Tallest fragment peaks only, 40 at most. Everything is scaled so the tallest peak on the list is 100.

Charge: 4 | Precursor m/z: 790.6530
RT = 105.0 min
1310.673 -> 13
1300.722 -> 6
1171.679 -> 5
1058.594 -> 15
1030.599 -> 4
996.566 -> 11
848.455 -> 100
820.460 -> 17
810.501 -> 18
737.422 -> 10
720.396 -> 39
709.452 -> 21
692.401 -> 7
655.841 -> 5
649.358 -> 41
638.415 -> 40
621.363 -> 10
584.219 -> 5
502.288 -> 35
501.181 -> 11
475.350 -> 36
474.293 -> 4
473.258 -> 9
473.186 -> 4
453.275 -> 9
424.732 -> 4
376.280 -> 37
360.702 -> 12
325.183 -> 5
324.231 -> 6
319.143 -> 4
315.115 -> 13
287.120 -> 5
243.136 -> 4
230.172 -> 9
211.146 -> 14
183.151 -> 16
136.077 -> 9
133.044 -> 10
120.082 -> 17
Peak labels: b6 at 848.455, b4 at 649.358, y3 at 638.415, b5 at 720.396, y1 at 376.280, y2 at 475.350, b3 at 502.288, y4 at 709.452, y5 at 810.501, F immonium at 120.082, a6 at 820.460, internal-PL-CO at 183.151, b8 at 1058.594, internal-PL at 211.146, internal-C[+57.0215]PG at 315.115, y10 at 1310.673, y7 at 996.566, internal-PGC[+57.0215]GE at 501.181, a4 at 621.363, C(cam) immonium at 133.044, internal-PLLE at 453.275, Y immonium at 136.077, cleaved tag at 230.172, a5 at 692.401, internal-PLL at 324.231, b10 at 1300.722, b9 at 1171.679, y10²⁺ at 655.841, a3 at 474.293, internal-LE at 243.136, internal-FNG at 319.143, a8 at 1030.599
Match: [+229.1629]-GSQFAQPLLEFNGAC[+57.0215]PGC[+57.0215]GETAYVK[+229.1629] (almost certain, 99%)
Formula: C134[13C]8H217N33[15N]2O42S2
Bond coverage: 14 of 24
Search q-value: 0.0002
Protein: Pyruvate:ferredoxin oxidoreductase (Dhaf_0054, B8FY18)
Protein positions: 800-824
Neutral mass: 3158.583 Da

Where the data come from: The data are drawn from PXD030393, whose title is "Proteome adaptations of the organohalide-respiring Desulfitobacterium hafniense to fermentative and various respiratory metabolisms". The sample originates from Desulfitobacterium hafniense DCB-2. Recorded for this sample: strain: DCB-2; material: cells; extract: OFF-Gel peptide fraction; fraction: 02. The digesting enzyme was trypsin. Run on Orbitrap Fusion Lumos, fragmented with HCD.